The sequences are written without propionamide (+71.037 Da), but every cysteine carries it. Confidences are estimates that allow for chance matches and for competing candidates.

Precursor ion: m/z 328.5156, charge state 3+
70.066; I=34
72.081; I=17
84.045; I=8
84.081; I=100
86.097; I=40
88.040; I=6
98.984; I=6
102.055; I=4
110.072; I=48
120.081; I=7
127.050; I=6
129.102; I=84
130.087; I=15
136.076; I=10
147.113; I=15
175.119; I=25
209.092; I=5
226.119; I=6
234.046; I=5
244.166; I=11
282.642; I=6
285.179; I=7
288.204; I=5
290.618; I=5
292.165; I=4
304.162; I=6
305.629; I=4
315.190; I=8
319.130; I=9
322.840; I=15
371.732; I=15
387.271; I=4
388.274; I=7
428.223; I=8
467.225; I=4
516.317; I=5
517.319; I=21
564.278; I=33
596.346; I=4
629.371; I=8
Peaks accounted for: 175.119 is y_1 +R; 304.162 is y_2 +E; 467.225 is y_3 +Y; 564.278 is y_4 +P; 282.642 is y_4(2+); 428.223 is y_6(2+) +YK; 292.165 is b_2 +KY; 517.319 is b_4 +KP; 322.840 is prec-NH3(3+); 70.066 is immonium P; 84.045 is immonium E-H2O; 84.081 is immonium K-NH3; 102.055 is immonium E; 136.076 is immonium Y
Top candidate: KYKPYER (99%)
Chemical formula: C46H70N12O12
Backbone bonds with an ion: 6 of 6
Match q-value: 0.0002
Protein match: Endoribonuclease Dicer (DICER1, Q9UPY3)
Location: 386-392
Species: Homo sapiens
Observed mass: 982.525 Da

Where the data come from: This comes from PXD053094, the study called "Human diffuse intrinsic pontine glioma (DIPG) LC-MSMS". The sample was prepared from Homo sapiens. The sample: material: anti-Flag immunoprecipitate from whole-cell lysate; extract: Flag affinity pull-down, SDS-PAGE gel bands. The protease here was trypsin. Measured on Q Exactive HF (HCD).